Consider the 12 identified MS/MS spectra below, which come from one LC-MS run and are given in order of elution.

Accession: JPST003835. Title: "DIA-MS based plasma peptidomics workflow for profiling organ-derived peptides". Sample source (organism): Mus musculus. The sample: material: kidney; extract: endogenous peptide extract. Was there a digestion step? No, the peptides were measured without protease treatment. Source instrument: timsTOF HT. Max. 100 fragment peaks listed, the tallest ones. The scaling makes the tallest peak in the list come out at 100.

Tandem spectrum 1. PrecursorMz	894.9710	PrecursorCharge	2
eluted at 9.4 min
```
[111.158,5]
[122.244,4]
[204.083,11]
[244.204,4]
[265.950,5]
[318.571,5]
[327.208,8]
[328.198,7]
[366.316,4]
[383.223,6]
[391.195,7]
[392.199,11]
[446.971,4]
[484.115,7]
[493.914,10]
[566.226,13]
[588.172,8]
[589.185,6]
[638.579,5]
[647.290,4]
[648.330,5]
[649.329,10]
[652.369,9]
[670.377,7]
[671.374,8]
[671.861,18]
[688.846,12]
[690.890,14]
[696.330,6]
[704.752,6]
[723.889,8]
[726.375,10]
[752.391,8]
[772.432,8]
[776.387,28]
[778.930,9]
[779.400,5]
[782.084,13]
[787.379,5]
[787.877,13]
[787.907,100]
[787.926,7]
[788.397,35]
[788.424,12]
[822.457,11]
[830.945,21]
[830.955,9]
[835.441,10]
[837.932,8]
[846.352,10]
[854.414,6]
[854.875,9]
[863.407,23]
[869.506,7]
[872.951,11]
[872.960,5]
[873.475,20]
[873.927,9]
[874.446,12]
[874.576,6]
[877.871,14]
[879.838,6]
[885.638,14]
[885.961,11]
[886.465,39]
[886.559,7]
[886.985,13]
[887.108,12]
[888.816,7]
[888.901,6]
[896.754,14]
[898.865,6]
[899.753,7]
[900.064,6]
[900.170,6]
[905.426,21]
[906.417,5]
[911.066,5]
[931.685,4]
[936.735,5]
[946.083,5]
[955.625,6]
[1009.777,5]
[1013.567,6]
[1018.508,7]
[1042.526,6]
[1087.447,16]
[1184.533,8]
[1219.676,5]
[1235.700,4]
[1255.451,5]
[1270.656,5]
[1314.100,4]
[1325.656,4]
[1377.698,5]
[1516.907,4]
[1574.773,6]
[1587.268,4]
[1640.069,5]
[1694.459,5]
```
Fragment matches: y3 +RSE = 391.195; y5 +EK = 648.330; y6 +Q = 776.387; y7 +E = 905.426; y8 +I = 1018.508; y11 2+ +KET = 688.846; y13 +PT = 1574.773; y13 2+ = 787.907; b6 = 670.377; b9 +TIE = 1013.567; b11 +QE = 1270.656; y13-NH3 2+ = 779.400; y14-H2O 2+ = 835.441; b6-H2O = 652.369; p-H2O 2+ = 885.961; p-NH3 2+ = 886.465
Assignment: TLPTKETIEQEKRSE
Posterior probability: 0.99
Elemental formula: C75H129N21O29 | Calculated monoisotopic mass: 1787.9265 Da | Precursor mass error: +0.5 ppm | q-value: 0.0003 | Order not shown by the fragments: T1-L2, P3-T4, K5-E6, R13-E15

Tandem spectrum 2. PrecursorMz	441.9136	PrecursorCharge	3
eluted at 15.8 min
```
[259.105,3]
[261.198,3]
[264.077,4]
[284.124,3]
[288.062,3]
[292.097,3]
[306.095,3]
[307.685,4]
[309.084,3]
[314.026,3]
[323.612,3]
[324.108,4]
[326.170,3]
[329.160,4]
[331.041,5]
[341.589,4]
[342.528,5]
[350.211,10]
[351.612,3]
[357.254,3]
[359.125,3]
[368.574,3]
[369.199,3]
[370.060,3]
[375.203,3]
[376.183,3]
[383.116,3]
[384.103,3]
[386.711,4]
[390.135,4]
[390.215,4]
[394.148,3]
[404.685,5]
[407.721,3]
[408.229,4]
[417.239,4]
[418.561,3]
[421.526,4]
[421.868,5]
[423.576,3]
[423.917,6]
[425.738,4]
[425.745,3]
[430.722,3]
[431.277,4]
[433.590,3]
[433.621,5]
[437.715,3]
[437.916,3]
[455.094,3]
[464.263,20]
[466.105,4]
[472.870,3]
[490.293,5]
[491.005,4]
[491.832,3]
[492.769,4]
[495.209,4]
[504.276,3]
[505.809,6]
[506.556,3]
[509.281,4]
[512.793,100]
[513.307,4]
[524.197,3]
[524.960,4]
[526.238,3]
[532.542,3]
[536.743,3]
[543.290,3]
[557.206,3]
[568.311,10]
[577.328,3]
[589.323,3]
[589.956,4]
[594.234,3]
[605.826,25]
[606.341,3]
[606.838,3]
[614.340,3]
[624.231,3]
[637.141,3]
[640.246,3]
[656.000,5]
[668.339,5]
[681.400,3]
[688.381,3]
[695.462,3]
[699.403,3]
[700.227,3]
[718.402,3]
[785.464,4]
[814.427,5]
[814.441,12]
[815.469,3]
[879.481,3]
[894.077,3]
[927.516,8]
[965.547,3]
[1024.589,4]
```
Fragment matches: y3 +PIK = 357.254; y6 +ERG = 699.403; y6 2+ = 350.211; y7 +D = 814.441; y7 2+ = 407.721; y8 +I = 927.516; y8 2+ = 464.263; y9 +P = 1024.589; y9 2+ = 512.793; y11 2+ +GE = 605.826; b11 2+ = 589.323; y6-H2O = 681.400; y9-NH3 2+ = 504.276; y10-H2O 2+ = 568.311; internal GEP = 284.124; internal PID = 326.170; internal PIDERG = 668.339
Assignment: IGEPIDERGPIK
Posterior probability: 0.99
Elemental formula: C58H98N16O19 | Calculated monoisotopic mass: 1322.7194 Da | Precursor mass error: -0.3 ppm | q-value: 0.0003 | Order not shown by the fragments: G2-E3, E7-G9, P10-I11

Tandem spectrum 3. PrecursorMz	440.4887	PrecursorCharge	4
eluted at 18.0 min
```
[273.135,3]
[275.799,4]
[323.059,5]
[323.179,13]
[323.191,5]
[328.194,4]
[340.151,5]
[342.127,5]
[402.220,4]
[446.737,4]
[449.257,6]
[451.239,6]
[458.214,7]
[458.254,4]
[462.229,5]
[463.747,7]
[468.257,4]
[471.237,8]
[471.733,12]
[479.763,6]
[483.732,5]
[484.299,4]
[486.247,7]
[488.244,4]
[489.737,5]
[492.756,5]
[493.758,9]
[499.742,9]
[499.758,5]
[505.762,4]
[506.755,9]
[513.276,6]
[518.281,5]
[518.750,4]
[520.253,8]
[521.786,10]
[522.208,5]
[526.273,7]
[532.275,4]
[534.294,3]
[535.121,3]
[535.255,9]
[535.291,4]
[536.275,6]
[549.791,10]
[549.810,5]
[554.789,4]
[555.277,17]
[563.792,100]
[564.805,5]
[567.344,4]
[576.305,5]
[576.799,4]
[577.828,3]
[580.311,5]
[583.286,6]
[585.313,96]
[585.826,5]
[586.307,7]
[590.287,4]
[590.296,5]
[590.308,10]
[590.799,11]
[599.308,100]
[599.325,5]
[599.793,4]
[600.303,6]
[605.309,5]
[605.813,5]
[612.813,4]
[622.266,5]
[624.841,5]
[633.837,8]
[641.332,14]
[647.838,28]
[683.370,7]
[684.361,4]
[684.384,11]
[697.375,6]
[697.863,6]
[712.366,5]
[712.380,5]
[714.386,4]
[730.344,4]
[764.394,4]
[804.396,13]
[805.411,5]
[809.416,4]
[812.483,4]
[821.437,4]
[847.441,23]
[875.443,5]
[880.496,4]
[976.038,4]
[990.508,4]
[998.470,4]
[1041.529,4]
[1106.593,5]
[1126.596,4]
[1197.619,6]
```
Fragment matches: b3 +KGH = 323.179; b4 +Y = 486.247; b9 2+ = 499.758; b10 2+ +A = 535.291; b11 +G = 1126.596; b11 2+ = 563.792; b12 +A = 1197.619; b12 2+ = 599.308; b13 2+ +P = 647.838; b14 2+ +V = 697.375; b10-H2O 2+ = 526.273; b11-H2O 2+ = 554.789; b11-NH3 2+ = 555.277; b12-H2O 2+ = 590.308; b12-NH3 2+ = 590.799; a4 = 458.254; internal YAER = 520.253
Assignment: KGHYAERVGAGAPVYLA
Posterior probability: 0.99
Elemental formula: C80H123N23O22 | Calculated monoisotopic mass: 1757.9213 Da | Precursor mass error: +2.5 ppm | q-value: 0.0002 | Order not shown by the fragments: K1-H3, A5-G9, Y15-A17

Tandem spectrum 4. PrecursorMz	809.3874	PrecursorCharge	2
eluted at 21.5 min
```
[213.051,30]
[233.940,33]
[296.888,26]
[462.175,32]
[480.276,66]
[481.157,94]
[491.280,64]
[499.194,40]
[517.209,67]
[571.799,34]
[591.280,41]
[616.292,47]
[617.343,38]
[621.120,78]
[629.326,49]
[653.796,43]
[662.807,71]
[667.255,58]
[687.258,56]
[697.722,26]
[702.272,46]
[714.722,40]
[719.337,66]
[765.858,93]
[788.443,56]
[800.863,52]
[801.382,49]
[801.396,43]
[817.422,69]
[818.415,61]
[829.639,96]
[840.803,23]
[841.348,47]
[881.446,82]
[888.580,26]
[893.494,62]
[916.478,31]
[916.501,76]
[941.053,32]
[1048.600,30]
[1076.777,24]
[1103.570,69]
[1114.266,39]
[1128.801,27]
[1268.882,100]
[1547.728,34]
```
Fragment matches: y4 = 480.276; y5 +H = 617.343; y7 +EA = 817.422; y8 +V = 916.478; b7 = 702.272; b13-NH3 2+ = 653.796; p-NH3 2+ = 800.863
Assignment: ASNGDAWVEAHGKLY
Posterior probability: 0.90
Elemental formula: C72H104N20O23 | Calculated monoisotopic mass: 1616.7583 Da | Precursor mass error: +1.2 ppm | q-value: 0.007 | Order not shown by the fragments: A1-W7, E9-A10, G12-Y15

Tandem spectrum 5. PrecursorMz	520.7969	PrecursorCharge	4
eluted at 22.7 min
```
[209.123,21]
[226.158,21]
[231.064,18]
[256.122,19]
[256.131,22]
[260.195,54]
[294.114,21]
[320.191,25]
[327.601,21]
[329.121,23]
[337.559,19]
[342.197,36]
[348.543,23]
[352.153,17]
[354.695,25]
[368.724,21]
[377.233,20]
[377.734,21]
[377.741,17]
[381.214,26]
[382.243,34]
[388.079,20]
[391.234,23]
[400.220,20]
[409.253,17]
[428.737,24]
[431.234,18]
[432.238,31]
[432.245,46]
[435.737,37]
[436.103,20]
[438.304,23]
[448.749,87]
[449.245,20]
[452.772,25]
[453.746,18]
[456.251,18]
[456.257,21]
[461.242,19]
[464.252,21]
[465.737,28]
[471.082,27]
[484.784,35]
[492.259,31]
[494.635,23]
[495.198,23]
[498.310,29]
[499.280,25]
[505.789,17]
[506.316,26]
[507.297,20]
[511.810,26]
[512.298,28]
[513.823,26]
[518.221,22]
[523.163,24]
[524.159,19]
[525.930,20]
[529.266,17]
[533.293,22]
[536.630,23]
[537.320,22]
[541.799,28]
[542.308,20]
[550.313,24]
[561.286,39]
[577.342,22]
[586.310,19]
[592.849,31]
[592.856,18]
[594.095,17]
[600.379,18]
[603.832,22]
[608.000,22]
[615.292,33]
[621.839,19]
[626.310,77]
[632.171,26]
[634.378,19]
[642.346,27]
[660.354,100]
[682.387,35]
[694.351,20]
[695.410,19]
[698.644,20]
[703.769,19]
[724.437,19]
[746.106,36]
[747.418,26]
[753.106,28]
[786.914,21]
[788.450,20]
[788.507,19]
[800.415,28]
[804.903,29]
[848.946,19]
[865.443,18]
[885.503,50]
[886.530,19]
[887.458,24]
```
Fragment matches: y2 +LK = 260.195; y4 +GD = 432.245; y5 +E = 561.286; y6 +V = 660.354; y7 +K = 788.450; y8 +P = 885.503; y11 2+ +VSL = 592.849; b4 = 382.243; b7 +KGD = 682.387; b8 2+ +V = 391.234; b9 2+ +D = 448.749; b11 2+ +VS = 541.799; b15 3+ = 507.297; b16 3+ +E = 550.313; y6-H2O = 642.346; internal VKGD = 400.220; internal LPKV = 438.304; internal PKVEGD = 626.310
Assignment: GPKVKGDVDVSLPKVEGDLK
Posterior probability: 0.99
Elemental formula: C92H158N24O30 | Calculated monoisotopic mass: 2079.1576 Da | Precursor mass error: +0.4 ppm | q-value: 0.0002 | Order not shown by the fragments: G1-V4, K5-D7, V10-S11, G17-D18, L19-K20

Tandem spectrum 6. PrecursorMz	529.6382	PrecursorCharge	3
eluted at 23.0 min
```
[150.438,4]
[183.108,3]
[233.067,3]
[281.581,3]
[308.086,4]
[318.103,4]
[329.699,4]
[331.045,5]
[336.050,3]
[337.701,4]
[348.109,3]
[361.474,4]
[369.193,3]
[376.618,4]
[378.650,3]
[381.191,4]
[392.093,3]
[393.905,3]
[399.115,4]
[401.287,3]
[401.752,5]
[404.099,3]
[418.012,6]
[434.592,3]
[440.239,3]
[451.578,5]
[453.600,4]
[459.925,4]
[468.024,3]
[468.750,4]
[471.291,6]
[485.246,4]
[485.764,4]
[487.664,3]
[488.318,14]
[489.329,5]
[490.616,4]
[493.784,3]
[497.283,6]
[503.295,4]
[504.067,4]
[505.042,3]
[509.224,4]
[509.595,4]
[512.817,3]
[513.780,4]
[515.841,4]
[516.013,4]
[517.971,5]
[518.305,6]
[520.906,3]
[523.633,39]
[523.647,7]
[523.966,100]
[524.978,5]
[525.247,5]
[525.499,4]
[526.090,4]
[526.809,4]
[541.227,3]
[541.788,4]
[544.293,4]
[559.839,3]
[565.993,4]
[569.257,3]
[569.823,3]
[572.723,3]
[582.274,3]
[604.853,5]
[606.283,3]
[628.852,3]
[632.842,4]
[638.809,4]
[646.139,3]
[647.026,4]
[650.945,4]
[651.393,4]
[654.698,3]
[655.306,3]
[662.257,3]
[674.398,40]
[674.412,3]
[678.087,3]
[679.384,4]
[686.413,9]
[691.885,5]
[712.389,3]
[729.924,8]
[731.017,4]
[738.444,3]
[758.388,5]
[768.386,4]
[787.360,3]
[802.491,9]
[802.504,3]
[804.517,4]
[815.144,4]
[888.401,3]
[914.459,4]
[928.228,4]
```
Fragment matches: y3 +LLR = 401.287; y4 +S = 488.318; y5 +W = 674.398; y5 2+ = 337.701; y6 +K = 802.491; y6 2+ = 401.752; y11 2+ = 686.413; y12 2+ +S = 729.924; y4-NH3 = 471.291; b6-NH3 = 655.306; b7-NH3 = 768.386; b9-NH3 2+ = 541.788; p-H2O 3+ = 523.633; p-NH3 3+ = 523.966
Assignment: QSAKEQIKWSLLR
Posterior probability: 0.99
Elemental formula: C71H119N21O20 | Calculated monoisotopic mass: 1585.8940 Da | Precursor mass error: -0.8 ppm | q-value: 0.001 | Order not shown by the fragments: A3-I7, L11-R13

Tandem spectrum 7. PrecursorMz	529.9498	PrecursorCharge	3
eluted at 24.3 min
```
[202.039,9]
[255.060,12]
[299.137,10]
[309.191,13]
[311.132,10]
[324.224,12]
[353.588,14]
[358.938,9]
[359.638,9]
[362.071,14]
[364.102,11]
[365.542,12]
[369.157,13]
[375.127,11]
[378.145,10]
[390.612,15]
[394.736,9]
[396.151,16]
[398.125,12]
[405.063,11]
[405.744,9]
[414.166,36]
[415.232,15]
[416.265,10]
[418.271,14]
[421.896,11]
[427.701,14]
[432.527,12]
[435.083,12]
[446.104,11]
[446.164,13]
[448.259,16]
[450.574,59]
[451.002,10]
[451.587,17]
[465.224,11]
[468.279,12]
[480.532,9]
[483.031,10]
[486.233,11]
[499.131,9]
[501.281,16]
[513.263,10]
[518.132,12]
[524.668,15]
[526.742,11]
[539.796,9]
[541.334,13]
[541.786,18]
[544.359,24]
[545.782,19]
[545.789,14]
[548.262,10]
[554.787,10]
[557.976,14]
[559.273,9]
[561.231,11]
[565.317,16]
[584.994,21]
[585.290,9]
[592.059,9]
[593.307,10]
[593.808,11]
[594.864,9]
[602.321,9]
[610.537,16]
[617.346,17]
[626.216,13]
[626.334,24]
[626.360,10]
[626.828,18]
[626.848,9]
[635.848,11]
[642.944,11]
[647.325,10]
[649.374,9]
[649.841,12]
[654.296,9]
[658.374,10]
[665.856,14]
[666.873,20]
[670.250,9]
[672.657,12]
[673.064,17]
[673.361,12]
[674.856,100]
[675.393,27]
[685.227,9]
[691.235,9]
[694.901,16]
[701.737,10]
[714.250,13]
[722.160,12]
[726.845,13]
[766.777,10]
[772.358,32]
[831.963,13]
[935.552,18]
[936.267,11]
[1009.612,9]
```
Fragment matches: y3 +RLQ = 416.265; y4 +K = 544.359; y5 +M = 675.393; y7 +FL = 935.552; y7 2+ = 468.279; y11 2+ = 626.334; y12 2+ +P = 674.856; y5-NH3 = 658.374; y12-H2O 2+ = 665.856; a3 = 309.191
Assignment: (pyro)-QKPGGSDFLMKRLQ
Posterior probability: 0.90
Elemental formula: C70H114N20O20S | Calculated monoisotopic mass: 1586.8239 Da | Precursor mass error: +2.3 ppm | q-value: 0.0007 | Order not shown by the fragments: Q1-K2, G4-D7, F8-L9, R12-Q14

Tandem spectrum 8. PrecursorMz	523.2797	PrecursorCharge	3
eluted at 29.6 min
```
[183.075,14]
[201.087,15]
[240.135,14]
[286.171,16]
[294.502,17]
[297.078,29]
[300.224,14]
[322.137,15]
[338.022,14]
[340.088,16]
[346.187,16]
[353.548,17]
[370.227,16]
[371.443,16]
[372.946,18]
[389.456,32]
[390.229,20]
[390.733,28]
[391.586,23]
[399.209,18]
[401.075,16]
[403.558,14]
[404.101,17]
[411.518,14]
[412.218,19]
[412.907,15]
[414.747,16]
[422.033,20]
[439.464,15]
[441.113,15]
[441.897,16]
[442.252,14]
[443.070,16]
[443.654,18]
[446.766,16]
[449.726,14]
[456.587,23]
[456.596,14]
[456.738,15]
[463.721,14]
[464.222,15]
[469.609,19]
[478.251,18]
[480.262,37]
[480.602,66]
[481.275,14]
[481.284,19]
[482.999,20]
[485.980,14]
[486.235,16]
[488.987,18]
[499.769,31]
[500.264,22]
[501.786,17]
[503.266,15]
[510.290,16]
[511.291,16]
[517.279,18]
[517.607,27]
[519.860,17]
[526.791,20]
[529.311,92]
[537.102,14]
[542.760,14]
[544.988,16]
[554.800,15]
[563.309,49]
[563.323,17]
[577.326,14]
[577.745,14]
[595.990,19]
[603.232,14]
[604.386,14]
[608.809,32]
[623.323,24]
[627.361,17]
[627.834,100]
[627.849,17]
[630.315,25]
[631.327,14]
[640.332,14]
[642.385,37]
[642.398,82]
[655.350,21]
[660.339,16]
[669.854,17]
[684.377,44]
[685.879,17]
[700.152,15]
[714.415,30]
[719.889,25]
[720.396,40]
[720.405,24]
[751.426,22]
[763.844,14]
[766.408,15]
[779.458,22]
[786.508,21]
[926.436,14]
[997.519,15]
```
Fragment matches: y5 = 529.311; y6 +L = 642.398; y7 +H = 779.458; y7 2+ = 390.229; y9 +SM = 997.519; y10 2+ +K = 563.309; y11 2+ +E = 627.834; y12 2+ +L = 684.377; y12 3+ = 456.587; y13 2+ +A = 719.889; y13 3+ = 480.262; b2 +(ac)-SA = 201.087; b8 = 926.436; b8 2+ = 463.721; y5-H2O = 511.291; y10-NH3 2+ = 554.800; b2-H2O = 183.075; b6-H2O = 640.332; a3 = 286.171; p-H2O 3+ = 517.279; p-NH3 3+ = 517.607; b8 2+ isotope = 464.222; y13 2+ isotope = 720.396
Assignment: (ac)-SALEKSMHLGRLPS
Posterior probability: 0.99
Elemental formula: C67H114N20O21S | Calculated monoisotopic mass: 1566.8188 Da | Precursor mass error: -1.0 ppm | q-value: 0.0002 | Order not shown by the fragments: S6-M7, G10-S14

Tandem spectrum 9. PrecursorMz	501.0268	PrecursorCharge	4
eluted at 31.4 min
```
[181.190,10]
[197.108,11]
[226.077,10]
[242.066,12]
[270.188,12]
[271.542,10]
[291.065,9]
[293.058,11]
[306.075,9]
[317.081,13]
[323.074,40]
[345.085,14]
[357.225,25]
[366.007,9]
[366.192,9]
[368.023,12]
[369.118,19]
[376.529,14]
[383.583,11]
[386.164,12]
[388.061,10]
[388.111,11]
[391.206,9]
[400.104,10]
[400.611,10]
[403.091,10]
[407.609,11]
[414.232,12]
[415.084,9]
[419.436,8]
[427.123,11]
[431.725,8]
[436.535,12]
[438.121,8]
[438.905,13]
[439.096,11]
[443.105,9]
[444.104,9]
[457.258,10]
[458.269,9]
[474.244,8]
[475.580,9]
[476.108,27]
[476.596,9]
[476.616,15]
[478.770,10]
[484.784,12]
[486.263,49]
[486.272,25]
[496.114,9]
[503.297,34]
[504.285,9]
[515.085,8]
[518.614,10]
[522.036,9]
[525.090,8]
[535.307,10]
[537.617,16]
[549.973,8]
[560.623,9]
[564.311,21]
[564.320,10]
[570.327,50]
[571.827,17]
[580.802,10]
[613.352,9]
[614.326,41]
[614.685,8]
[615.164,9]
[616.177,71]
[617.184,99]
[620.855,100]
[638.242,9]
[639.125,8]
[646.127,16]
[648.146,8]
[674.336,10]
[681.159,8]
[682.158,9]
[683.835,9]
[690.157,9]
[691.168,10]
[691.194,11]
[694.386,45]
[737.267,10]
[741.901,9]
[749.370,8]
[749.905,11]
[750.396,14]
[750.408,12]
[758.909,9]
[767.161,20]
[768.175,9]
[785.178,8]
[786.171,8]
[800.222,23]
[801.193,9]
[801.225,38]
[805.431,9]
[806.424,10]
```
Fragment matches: y9 2+ = 570.327; y10 2+ +T = 620.855; y10 3+ = 414.232; y11 2+ +F = 694.386; b2 +RI = 270.188; b3 +S = 357.225; b4 +E = 486.263; b5 +Q = 614.326; b7 2+ +FT = 431.725; y12-NH3 2+ = 749.905; a4 = 458.269; y12-NH3 2+ isotope = 750.408
Assignment: RISEQFTAMFRRKAFL
Posterior probability: 0.90
Elemental formula: C91H145N27O22S | Calculated monoisotopic mass: 2000.0778 Da | Precursor mass error: +0.1 ppm | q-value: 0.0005 | Order not shown by the fragments: R1-I2, A8-L16

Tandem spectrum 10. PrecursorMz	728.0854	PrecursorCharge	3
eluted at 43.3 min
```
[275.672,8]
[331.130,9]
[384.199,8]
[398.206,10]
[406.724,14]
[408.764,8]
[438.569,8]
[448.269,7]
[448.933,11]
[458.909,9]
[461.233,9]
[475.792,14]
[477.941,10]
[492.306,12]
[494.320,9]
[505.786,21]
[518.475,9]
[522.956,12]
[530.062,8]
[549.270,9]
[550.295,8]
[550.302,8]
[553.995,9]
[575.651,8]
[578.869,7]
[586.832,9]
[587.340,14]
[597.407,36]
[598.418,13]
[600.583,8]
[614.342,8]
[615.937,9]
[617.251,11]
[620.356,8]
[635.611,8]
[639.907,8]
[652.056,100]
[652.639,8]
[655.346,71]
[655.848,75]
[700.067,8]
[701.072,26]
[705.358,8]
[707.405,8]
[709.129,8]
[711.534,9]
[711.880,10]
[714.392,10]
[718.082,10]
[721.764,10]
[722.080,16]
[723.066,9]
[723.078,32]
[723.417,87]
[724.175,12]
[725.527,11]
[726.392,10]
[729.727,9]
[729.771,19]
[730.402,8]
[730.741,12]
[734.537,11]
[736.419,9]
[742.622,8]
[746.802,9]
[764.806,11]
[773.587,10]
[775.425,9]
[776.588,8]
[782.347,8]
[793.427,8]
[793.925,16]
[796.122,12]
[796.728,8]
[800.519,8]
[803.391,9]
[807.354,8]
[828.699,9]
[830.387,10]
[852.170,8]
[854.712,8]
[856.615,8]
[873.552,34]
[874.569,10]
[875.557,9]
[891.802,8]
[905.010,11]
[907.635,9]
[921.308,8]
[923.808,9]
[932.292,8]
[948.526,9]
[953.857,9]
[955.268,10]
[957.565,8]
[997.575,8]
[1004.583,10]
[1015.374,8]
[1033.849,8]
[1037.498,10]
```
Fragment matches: y5 = 597.407; y7 +LY = 873.552; y10 2+ +PSD = 586.832; y17 3+ = 652.056; b7 2+ = 406.724; b9 2+ +VV = 505.786; b12 2+ +PSD = 655.346; b13 2+ +L = 711.880; b14 2+ +Y = 793.427; b18 2+ = 1004.583; b7-NH3 2+ = 398.206; p-H2O 3+ = 722.080; b12 2+ isotope = 655.848
Assignment: (ac)-ADTGLRRVVPSDLYPLVLR
Posterior probability: 0.90
Elemental formula: C98H164N28O28 | Calculated monoisotopic mass: 2181.2270 Da | Precursor mass error: +3.4 ppm | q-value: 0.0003 | Order not shown by the fragments: A1-D2, T3-R7, P10-D12, P15-L18

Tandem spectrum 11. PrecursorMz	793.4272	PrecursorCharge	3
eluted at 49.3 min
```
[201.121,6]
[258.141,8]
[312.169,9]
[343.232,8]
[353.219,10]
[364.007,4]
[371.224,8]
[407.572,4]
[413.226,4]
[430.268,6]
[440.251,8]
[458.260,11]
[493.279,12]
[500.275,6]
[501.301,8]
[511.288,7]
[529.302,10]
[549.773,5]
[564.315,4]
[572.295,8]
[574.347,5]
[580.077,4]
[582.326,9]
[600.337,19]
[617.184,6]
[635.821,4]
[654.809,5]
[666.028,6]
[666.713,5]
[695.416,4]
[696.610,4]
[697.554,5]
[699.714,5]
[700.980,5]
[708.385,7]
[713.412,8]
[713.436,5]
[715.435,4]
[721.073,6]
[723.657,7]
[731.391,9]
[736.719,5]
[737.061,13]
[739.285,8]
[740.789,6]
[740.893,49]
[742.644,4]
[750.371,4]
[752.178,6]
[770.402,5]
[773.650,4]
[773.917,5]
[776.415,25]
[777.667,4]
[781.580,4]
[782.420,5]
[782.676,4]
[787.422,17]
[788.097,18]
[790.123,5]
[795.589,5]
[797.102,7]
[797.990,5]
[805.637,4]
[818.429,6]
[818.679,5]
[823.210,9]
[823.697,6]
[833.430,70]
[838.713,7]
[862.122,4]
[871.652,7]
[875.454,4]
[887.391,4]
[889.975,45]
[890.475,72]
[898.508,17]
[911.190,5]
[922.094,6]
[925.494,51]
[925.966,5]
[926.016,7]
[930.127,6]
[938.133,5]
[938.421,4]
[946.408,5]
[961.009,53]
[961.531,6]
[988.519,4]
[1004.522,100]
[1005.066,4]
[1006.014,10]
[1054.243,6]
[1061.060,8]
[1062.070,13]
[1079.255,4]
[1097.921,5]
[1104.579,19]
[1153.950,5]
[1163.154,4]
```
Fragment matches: y5 2+ = 312.169; y6 +F = 770.402; y10 2+ = 635.821; y12 2+ +PI = 740.893; y13 2+ +A = 776.415; y14 2+ +N = 833.430; y15 2+ +L = 889.975; y16 2+ +A = 925.494; y17 2+ +A = 961.009; y18 2+ +S = 1004.522; y19 2+ +L = 1061.060; y20 2+ +S = 1104.579; y20 3+ = 736.719; b3 +GLS = 258.141; b4 +L = 371.224; b5 +S = 458.260; b6 +A = 529.302; b7 +A = 600.337; b8 +L = 713.412; b10 +NA = 898.508; b4-H2O = 353.219; b5-H2O = 440.251; b6-H2O = 511.288; b7-H2O = 582.326; b8-H2O = 695.416; a4 = 343.232; a5 = 430.268; a6 = 501.301; p-H2O 3+ = 787.422; internal LS = 201.121; y15 2+ isotope = 890.475
Assignment: GLSLSAALNAPIQRTDFGIFRM
Posterior probability: 0.99
Elemental formula: C106H172N30O30S | Calculated monoisotopic mass: 2377.2576 Da | Precursor mass error: +0.9 ppm | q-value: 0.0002 | Order not shown by the fragments: G1-L2, P11-I12, Q13-D16, G18-M22

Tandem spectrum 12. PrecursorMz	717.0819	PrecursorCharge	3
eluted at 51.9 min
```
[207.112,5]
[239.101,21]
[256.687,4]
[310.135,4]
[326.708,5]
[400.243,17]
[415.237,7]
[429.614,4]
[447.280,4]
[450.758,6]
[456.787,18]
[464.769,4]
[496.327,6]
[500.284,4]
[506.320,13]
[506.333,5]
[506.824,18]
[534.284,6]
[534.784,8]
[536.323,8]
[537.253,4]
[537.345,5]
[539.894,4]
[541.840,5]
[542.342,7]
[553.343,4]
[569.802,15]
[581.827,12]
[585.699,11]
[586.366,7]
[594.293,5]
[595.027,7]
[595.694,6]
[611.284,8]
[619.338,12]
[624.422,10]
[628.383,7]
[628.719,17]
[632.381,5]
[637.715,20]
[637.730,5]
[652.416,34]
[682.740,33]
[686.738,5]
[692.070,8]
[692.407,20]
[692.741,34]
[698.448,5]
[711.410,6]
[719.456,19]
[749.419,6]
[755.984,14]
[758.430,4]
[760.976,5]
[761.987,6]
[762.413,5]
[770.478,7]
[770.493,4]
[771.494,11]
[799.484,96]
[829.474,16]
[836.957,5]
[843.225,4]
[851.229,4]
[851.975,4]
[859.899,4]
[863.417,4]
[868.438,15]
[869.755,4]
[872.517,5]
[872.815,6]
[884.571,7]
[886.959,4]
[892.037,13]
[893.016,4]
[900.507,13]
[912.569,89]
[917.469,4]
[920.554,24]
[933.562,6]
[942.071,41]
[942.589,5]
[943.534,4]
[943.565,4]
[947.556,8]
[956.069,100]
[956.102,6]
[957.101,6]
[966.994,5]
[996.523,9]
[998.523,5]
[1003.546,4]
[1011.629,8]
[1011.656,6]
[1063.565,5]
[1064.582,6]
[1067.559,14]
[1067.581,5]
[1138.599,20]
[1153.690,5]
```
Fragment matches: y2 +YG = 239.101; y3 +A = 310.135; y6 +PFG = 611.284; y8 +RT = 868.438; y9 +K = 996.523; y10 +A = 1067.559; y10 2+ = 534.284; y11 +A = 1138.599; y11 2+ = 569.802; y12 2+ +V = 619.338; y14 2+ +FI = 749.419; b4 = 496.327; b5 +G = 553.343; b6 +V = 652.416; b6 2+ = 326.708; b7 +F = 799.484; b7 2+ = 400.243; b8 +I = 912.569; b8 2+ = 456.787; b9 +V = 1011.629; b9 2+ = 506.320; b10 2+ +A = 541.840; b11 +A = 1153.690; b13 2+ +KR = 719.456; b16 2+ +TPF = 892.037; b17 2+ +G = 920.554; b18 2+ +A = 956.069; b5-NH3 = 536.323; b14-H2O 2+ = 760.976; b18-NH3 2+ = 947.556; a6 = 624.422; a8 = 884.571; p-NH3 3+ = 711.410; y10 2+ isotope = 534.784; b10 2+ isotope = 542.342
Assignment: (ac)-ALLRGVFIVAAKRTPFGAYG
Posterior probability: 0.99
Elemental formula: C102H161N27O24 | Calculated monoisotopic mass: 2148.2208 Da | Precursor mass error: +1.4 ppm | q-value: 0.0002 | Order not shown by the fragments: A1-R4, P15-F16, Y19-G20